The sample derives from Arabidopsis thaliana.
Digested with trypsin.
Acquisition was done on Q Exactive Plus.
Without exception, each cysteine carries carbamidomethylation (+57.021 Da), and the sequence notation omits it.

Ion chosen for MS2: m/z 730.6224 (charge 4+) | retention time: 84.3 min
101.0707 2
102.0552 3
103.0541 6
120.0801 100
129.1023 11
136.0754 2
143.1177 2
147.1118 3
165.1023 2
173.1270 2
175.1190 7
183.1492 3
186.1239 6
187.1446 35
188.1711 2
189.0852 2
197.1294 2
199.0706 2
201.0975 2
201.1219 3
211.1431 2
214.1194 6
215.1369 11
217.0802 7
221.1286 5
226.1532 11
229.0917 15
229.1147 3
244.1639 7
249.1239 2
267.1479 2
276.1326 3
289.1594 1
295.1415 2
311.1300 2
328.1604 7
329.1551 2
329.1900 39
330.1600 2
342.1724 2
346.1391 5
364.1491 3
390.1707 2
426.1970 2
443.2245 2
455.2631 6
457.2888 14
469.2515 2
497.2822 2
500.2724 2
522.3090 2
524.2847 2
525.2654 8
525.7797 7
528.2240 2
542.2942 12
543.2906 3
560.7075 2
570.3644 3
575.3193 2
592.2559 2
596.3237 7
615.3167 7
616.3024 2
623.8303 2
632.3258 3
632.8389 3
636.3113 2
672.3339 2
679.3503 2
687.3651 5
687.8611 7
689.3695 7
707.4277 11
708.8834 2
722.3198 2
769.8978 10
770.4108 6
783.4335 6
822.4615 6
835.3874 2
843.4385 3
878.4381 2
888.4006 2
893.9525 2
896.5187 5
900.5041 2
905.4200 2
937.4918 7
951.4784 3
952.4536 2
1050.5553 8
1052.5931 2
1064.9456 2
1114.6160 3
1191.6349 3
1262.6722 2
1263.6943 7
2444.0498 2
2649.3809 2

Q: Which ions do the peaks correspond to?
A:
y1+: 175.1190
y3+: 329.1900
y3++: 165.1023
y4+: 457.2888
y5+: 570.3644
y6+: 707.4277
y7+: 822.4615
y8+: 937.4918
y8++: 469.2515
y9+: 1050.5553
y9++: 525.7797
y10++: 575.3193
y11+: 1263.6943
y13++: 769.8978
y14++: 843.4385
y15++: 893.9525
y15+++: 596.3237
y16++: 951.4784
b2+: 215.1369
b4+: 443.2245
b5+: 542.2942
b6+: 689.3695
b8+: 905.4200
y11-NH3++: 623.8303
y12-H2O++: 687.3651
y12-NH3++: 687.8611
b2-H2O+: 197.1294
b4-NH3+: 426.1970
b5-H2O+: 524.2847
b5-NH3+: 525.2654
b6-NH3+: 672.3339
b8-NH3+: 888.4006
a2+: 187.1446
int. NV-CO: 186.1239
int. SE-CO: 189.0852
int. SE-H2O: 199.0706
int. NN-CO: 201.0975
int. NV: 214.1194
int. SE: 217.0802
int. TF-CO: 221.1286
int. KP: 226.1532
int. NN: 229.0917
int. TF: 249.1239
int. FF-CO: 267.1479
int. FQ: 276.1326
int. FF: 295.1415
int. NNV: 328.1604
int. FSE-H2O: 346.1391
int. FSE: 364.1491
int. QNVL: 455.2631
immonium Q: 101.0707
immonium E: 102.0552
immonium F: 120.0801

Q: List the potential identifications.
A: TLNNVFSELDTFFQNVLDDHIKPGR, near certain, 99%